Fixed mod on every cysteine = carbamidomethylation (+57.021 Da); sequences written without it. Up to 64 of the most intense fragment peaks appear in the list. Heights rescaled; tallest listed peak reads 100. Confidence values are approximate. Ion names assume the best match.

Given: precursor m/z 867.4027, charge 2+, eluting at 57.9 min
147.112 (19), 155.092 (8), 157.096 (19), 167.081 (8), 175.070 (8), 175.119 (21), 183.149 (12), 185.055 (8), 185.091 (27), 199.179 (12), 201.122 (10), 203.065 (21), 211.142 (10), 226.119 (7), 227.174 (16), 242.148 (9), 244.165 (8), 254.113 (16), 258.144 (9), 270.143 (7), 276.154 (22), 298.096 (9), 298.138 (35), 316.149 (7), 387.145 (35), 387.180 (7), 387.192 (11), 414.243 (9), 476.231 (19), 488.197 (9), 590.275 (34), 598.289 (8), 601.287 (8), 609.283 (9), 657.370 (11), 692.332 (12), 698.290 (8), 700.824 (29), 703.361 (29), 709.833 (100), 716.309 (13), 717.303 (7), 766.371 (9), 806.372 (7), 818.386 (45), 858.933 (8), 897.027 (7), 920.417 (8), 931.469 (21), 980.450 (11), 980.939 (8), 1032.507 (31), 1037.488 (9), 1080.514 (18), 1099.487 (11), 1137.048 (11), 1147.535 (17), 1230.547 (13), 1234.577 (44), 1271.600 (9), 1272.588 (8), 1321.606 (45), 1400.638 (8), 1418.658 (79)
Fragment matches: y1 147.112; y2 276.154; y4 476.231; y5 590.275; y6 703.361; y7 818.386; y8 931.469; y9 1032.507; y10 1147.535; y11 1234.577; y12 1321.606; y13 1418.658; y13²⁺ 709.833; y14²⁺ 766.371; b2 203.065; b3 316.149; y2-H2O 258.144; y11-NH3²⁺ 609.283; y13-H2O 1400.638; y13-H2O²⁺ 700.824; b2-H2O 185.055; b3-H2O 298.138; a2 175.070; internal PS-CO 157.096; internal PS-H2O 167.081; internal LP-CO 183.149; internal PS 185.091; internal SL 201.122; internal LP 211.142; internal PSSDT 488.197
Match: DSLPSSDTLDLNAEEK
Reliability: 0.90
Modifications: none
Calculated mass: 1732.8003 Da
Intensity explained: 67%
Bond coverage: 13 of 15
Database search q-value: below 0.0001
Source protein: [F-actin]-monooxygenase MICAL3 (MICAL3, Q7RTP6)
Protein's organism: Homo sapiens
Residues whose order the peaks leave open: D1-S2, A13-E14

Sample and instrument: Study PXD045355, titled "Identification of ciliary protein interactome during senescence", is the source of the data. The origin of the sample is Homo sapiens. The sample: strain: RPTEC/TERT1; material: renal proximal tubular epithelial cells; genotype: APEX2 only; extract: streptavidin enrichment of biotinylated proteins. Enzyme: trypsin. Tandem mass spectra were obtained on Q Exactive.